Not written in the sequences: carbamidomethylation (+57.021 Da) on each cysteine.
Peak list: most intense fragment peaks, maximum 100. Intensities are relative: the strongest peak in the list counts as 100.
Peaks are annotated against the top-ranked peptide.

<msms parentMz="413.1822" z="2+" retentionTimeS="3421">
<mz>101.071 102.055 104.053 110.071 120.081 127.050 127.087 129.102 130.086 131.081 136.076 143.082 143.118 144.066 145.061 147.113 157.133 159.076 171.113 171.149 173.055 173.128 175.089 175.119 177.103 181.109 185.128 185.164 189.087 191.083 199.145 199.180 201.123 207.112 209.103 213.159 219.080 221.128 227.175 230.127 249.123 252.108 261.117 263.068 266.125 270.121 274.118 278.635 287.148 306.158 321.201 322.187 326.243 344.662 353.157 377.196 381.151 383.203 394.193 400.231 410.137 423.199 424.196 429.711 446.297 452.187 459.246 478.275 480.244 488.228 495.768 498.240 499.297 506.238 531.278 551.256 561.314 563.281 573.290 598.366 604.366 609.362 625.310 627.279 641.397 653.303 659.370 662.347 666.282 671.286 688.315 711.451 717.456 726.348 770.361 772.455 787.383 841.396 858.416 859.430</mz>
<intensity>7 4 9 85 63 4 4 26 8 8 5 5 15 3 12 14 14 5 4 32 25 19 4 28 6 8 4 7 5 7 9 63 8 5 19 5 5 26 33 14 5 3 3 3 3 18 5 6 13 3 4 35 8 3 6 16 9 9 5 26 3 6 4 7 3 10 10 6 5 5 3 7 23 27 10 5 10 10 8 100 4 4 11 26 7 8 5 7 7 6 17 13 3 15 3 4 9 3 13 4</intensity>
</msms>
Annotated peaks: y1+ +R at 175.119, y2+ +M at 306.158, y3+ +A at 377.196, y4+ +E at 506.238, y5+ +F at 653.303, b2+ +DG at 173.055, y4-H2O+ at 488.228, a2+ at 145.061, imm. E at 102.055, imm. M at 104.053, imm. F at 120.081
Best match: DGFEAMR
Conf.: 98%
Competing matches: none
Mods: none
Monoisotopic mass: 824.3487 Da
Precursor error: +1.4 ppm
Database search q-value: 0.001
Observed mass: 824.350 Da

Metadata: The proteins were cleaved with trypsin. The instrument was Orbitrap Exploris 480, and the fragmentation method was HCD.